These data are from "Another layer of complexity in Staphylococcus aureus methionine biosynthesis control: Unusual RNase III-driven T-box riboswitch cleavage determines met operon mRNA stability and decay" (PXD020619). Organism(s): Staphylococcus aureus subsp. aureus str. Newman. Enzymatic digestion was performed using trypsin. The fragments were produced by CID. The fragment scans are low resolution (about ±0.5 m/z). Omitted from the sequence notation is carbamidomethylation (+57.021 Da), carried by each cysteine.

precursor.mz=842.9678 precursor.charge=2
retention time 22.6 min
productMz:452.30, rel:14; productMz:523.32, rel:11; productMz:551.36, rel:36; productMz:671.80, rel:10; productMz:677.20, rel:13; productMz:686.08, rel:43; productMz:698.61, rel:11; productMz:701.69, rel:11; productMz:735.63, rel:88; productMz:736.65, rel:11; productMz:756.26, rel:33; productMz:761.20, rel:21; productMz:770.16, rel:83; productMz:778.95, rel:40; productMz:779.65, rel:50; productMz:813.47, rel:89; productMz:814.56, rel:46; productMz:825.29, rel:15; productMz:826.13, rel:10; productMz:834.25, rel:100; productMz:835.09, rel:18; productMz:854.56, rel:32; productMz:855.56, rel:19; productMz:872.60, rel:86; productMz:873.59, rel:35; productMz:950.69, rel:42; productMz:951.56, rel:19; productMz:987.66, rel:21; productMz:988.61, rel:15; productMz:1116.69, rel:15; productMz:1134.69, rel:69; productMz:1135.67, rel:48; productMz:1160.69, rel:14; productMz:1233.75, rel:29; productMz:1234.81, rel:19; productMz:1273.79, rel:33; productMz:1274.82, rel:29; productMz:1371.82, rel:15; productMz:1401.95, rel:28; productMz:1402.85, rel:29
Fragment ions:
- y7, 872.60
- y8 +D, 987.66
- y9 +F, 1134.69
- y10 +V, 1233.75
- y11²⁺ +H, 686.08
- b4, 452.30
- b5 +V, 551.36
- b6 +F, 698.61
- b7 +D, 813.47
- b8 +H, 950.69
- b10 +PL, 1160.69
- b11 +I, 1273.79
- b12 +Q, 1401.95
- b12²⁺, 701.69
- b13²⁺ +H, 770.16
- y9-H2O, 1116.69
- a5, 523.32
- y6 or y12²⁺, 735.63
- precursor-H2O²⁺, 834.25
- b7+i, 814.56
- y7+i, 873.59
- b8+i, 951.56
- y8+i, 988.61
- y9+i, 1135.67
- y10+i, 1234.81
- b11+i, 1274.82
- b12+i, 1402.85
Ranked matches:
  SKVHVFDHPLIQHK (99%)
Modifications: none
Elemental formula: C78H121N23O19
Precursor mass error: +0.1 ppm
Intensity explained: 79%
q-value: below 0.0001
Protein's organism: Staphylococcus aureus